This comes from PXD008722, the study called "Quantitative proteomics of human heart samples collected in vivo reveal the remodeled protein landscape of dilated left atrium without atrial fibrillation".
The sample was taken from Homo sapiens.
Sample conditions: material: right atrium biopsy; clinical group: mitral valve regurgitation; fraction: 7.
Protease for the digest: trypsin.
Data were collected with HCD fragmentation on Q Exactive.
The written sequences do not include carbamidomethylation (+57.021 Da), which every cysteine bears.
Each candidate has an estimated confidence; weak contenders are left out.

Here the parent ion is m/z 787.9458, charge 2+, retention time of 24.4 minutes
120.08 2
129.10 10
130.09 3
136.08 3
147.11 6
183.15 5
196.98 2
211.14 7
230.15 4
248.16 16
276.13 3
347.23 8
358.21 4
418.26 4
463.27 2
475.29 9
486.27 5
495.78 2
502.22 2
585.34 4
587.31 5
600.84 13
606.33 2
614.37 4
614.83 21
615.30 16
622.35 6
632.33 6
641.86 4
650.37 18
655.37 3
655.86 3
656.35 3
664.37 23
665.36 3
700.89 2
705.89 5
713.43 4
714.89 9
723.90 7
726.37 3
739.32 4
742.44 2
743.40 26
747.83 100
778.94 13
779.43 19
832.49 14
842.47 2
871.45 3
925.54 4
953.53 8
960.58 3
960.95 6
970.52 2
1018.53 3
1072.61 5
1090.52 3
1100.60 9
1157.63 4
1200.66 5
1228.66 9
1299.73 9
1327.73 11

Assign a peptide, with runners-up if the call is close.
* RGQCIKPLFGAVTK (confidence 99%)

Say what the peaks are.
120.08 Imm-F | 129.10 y1-H2O | 130.09 y1-NH3 | 147.11 y1 | 183.15 internal PL-CO | 211.14 internal PL | 230.15 y2-H2O | 248.16 y2 | 276.13 internal FGA | 347.23 y3 | 358.21 internal PLF | 418.26 y4 | 475.29 y5 | 486.27 internal PLFGA | 502.22 b4 | 585.34 internal PLFGAV | 614.83 b11^2+ | 622.35 y6 | 655.37 b12-H2O^2+ | 655.86 b12-NH3^2+ | 664.37 b12^2+ | 700.89 y13-H2O^2+ | 705.89 b13-H2O^2+ | 714.89 b13^2+ | 726.37 b6-NH3 | 743.40 b6 | 778.94 parent-H2O^2+ | 779.43 parent-NH3^2+ | 832.49 y8 | 925.54 a8 | 953.53 b8 | 960.58 y9 | 1072.61 a9 | 1100.60 b9 | 1157.63 b10 | 1200.66 a11 | 1228.66 b11 | 1299.73 a12 | 1327.73 b12